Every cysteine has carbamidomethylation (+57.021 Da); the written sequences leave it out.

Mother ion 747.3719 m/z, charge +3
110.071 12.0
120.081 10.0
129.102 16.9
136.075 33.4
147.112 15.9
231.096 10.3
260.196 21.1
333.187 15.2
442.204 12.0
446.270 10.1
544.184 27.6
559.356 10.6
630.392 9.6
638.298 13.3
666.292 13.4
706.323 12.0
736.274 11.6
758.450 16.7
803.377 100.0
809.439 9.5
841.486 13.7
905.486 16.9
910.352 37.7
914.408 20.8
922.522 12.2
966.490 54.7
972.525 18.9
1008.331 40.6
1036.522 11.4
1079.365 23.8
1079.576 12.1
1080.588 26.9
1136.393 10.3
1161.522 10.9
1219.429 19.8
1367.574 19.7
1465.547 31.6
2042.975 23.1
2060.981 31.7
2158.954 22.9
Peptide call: KLEFDGLYITEQPSEDDIK [0.90]
PTMs: none
Molecular formula: C100H154N22O36
Monoisotopic mass: 2239.0896 Da
Mass error: +1.9 ppm
Share of listed intensity explained: 40%
Backbone bonds with an ion: 6 of 18
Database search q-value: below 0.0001
Ions assigned: immonium F = 120.08, y1-H2O = 129.10, immonium Y = 136.08, y1 = 147.11, y2 = 260.20, int(PSEDD) = 544.18, y6 = 706.32, y7 = 803.38, y8-NH3 = 914.41, b8 = 966.49, b9 = 1079.58, y10 = 1161.52

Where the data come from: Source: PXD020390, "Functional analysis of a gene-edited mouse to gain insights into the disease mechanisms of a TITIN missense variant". This sample is of Mus musculus origin. Heart proteins fractionated into myofilament and cytoplasmic fractions; digestion on S-Trap 96-well plates following the manufacturer's protocol; LC-MS/MS on a Q Exactive. Recorded for this sample: material: heart. Cleaved with trypsin. Spectrometer: Q Exactive.